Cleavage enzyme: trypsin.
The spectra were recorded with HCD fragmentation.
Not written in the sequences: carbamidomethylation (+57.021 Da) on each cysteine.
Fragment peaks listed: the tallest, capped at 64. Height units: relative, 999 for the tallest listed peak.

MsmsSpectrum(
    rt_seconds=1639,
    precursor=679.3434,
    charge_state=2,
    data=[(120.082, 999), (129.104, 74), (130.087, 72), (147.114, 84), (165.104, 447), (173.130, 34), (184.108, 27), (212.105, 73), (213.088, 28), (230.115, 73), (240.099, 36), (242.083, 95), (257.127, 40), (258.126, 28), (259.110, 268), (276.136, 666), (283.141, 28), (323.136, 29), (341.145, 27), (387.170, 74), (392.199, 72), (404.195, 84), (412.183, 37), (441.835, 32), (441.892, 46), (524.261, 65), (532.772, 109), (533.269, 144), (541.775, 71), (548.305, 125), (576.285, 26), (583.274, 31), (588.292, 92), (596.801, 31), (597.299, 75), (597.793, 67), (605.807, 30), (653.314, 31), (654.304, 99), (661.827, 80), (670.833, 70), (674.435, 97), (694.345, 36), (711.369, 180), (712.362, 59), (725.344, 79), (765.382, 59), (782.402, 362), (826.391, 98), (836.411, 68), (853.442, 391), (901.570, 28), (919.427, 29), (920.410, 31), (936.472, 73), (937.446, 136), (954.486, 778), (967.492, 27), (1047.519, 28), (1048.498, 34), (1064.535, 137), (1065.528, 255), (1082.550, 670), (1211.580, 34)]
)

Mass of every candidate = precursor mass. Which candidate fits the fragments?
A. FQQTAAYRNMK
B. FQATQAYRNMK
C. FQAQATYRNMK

Final answer: A, FQQTAAYRNMK.

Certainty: 0.99
Ion assignments: imm. F (120.082) | y1-H2O (129.104) | y1-NH3 (130.087) | y1 (147.114) | QT-H2O internal (212.105) | QT internal (230.115) | QQ internal (257.127) | b2-H2O (258.126) | b2-NH3 (259.110) | b2 (276.136) | b3-NH3 (387.170) | y3 (392.199) | b3 (404.195) | y9-H2O^2+ (532.772) | y9-NH3^2+ (533.269) | y9^2+ (541.775) | y4 (548.305) | b5 (576.285) | y10-H2O^2+ (596.801) | y10-NH3^2+ (597.299) | y10^2+ (605.807) | precursor-NH3^2+ (670.833) | y5-NH3 (694.345) | y5 (711.369) | y6-NH3 (765.382) | y6 (782.402) | y7-NH3 (836.411) | y7 (853.442) | y8-H2O (936.472) | y8 (954.486) | y9-H2O (1064.535) | y9-NH3 (1065.528) | y9 (1082.550) | b10 (1211.580)